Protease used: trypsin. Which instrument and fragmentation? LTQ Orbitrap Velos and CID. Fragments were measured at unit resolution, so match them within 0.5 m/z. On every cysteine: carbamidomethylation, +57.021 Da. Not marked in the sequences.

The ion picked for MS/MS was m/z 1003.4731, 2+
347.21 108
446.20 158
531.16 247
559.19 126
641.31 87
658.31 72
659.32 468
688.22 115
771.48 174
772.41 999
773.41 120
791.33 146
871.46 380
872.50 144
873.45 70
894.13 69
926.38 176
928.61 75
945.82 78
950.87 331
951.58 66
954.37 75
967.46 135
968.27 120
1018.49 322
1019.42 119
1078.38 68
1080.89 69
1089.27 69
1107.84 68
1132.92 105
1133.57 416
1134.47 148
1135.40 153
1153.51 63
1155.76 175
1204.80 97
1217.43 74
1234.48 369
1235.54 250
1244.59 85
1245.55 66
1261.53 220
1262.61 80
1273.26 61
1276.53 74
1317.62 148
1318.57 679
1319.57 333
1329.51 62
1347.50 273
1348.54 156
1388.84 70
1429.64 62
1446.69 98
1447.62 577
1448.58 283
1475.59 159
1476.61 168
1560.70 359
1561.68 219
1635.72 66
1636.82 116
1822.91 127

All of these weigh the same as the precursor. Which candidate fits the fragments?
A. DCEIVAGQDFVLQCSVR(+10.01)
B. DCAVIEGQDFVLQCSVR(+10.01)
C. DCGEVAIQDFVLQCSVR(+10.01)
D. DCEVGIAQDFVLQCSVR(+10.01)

Pick B, DCAVIEGQDFVLQCSVR(+10.01). Matched fragment ions of the b and y series: 16 for A, 21 for B, 16 for C and 14 for D.

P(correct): 0.99
Marked peaks:
ion	m/z
b3	347.21
b4	446.20
y4	531.16
b5	559.19
y5-18	641.31
y5	659.32
b6	688.22
y6	772.41
y6 13C	773.41
y7	871.46
y7 13C	872.50
y16^2	945.82
y8	1018.49
y8 13C	1019.42
y9	1133.57
y9 13C	1134.47
b10	1135.40
b11-17	1217.43
b11	1234.48
b11 13C	1235.54
y10-17	1244.59
y10-17 13C	1245.55
y10	1261.53
y10 13C	1262.61
y11	1318.57
y11 13C	1319.57
b12-18	1329.51
b12	1347.50
b12 13C	1348.54
y12-18	1429.64
y12	1447.62
y12 13C	1448.58
b13	1475.59
b13 13C	1476.61
y13	1560.70
y13 13C	1561.68
b14	1635.72